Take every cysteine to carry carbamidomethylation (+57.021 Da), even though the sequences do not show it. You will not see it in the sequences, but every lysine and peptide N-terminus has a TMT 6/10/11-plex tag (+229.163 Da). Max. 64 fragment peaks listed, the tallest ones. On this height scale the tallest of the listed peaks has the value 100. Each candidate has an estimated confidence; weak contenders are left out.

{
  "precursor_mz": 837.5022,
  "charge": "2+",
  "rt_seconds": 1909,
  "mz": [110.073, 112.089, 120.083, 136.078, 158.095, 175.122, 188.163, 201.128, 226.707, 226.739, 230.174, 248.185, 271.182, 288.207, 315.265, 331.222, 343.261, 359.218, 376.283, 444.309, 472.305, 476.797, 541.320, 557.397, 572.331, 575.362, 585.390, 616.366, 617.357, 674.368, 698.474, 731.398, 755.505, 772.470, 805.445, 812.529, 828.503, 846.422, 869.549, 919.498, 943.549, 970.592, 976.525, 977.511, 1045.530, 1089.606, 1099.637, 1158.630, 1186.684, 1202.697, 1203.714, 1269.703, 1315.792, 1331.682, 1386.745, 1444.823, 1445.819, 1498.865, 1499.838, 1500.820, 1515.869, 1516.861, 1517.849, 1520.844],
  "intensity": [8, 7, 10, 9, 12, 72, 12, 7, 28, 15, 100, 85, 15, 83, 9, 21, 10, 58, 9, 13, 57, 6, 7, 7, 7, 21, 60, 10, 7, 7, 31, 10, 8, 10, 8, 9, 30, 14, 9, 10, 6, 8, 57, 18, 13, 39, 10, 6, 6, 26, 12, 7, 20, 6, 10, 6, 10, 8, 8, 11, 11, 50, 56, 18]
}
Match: ELLLGGGTESTVLR (99%)
Modified residues: only the fixed ones
Chemical formula: C70[13C]4H129N18[15N]O24
Bond coverage: 12 of 13
Neutral mass: 1672.990 Da
Order taken from the database: T11-V12
Ions assigned: {"imm R-NH3": 112.089, "y1-NH3": 158.095, "y1": 175.122, "internal-TV": 201.128, "whole tag": 230.174, "y2-NH3": 271.182, "y2": 288.207, "a1": 331.222, "b1": 359.218, "a2": 444.309, "b2": 472.305, "a3": 557.397, "y5": 575.362, "b3": 585.390, "b4": 698.474, "b5": 755.505, "y7": 805.445, "b6": 812.529, "precursor-H2O^2": 828.503, "b7": 869.549, "y9": 919.498, "b8": 970.592, "y10": 976.525, "y11": 1089.606, "b9": 1099.637, "b10": 1186.684, "y12": 1202.697, "y12+i": 1203.714, "b11-H2O": 1269.703, "y13": 1315.792}

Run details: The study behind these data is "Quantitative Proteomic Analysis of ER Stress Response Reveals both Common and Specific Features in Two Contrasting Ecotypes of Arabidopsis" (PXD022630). Species: Arabidopsis thaliana. Conditions of this sample: material: whole seedlings. The sample was digested using trypsin. Instrument = Q Exactive; fragmentation = HCD.